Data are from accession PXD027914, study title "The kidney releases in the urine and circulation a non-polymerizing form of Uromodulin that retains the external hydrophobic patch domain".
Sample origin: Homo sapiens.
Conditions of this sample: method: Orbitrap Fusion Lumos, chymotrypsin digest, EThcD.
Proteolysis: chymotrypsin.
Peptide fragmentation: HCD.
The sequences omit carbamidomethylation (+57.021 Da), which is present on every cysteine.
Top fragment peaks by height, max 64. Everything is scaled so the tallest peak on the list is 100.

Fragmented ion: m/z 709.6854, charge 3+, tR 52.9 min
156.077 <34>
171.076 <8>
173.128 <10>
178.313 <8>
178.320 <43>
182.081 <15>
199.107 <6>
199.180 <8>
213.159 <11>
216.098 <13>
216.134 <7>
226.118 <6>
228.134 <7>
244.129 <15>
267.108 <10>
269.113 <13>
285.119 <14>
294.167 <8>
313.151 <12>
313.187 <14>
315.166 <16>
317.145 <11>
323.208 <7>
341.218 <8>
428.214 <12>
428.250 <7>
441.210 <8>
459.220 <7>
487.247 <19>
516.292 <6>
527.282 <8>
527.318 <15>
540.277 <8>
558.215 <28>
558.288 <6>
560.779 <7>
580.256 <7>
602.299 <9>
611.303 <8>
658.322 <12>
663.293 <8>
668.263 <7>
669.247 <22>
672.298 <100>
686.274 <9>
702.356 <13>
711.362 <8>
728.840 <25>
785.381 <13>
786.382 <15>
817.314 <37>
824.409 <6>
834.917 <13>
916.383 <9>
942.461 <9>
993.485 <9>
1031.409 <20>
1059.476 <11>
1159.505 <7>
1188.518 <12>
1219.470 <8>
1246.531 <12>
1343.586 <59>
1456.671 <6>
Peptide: AATSQVLLPSKDVMQGTDEH - very strong, 99%
Chemical formula: C89H147N25O33S
Calculated monoisotopic mass: 2126.0314 Da
Error: +1.4 ppm
Share of listed intensity explained: 70%
Cleavages seen: 14 of 19
Observed mass: 2126.034 Da
Peptide ends: one end was not made by the enzyme
Stretches of unproven order: A1-T3, S4-Q5, G16-D18
Ion assignments: y1+ at 156.077, VL internal at 213.159, SQ internal at 216.098, a3+ at 216.134, b3-H2O+ at 226.118, QV internal at 228.134, b3+ at 244.129, y2-H2O+ at 267.108, y2+ at 285.119, b4-H2O+ at 313.151, PSK internal at 313.187, SQV internal at 315.166, TSQ internal at 317.145, QVL internal at 341.218, PSKD internal at 428.214, SQVL internal at 428.250, b5-H2O+ at 441.210, b5+ at 459.220, PSKDV internal at 527.282, b6-H2O+ at 540.277, y5+ at 558.215, b6+ at 558.288, y10++ at 580.256, PSKDVM internal at 658.322, y12-H2O++ at 663.293, y6-H2O+ at 668.263, y6-NH3+ at 669.247, y12++ at 672.298, y6+ at 686.274, y13++ at 728.840, y14++ at 785.381, y7+ at 817.314, y15++ at 834.917, y8+ at 916.383, y17++ at 942.461, y9+ at 1031.409, y10+ at 1159.505, y11+ at 1246.531, y12+ at 1343.586, y13+ at 1456.671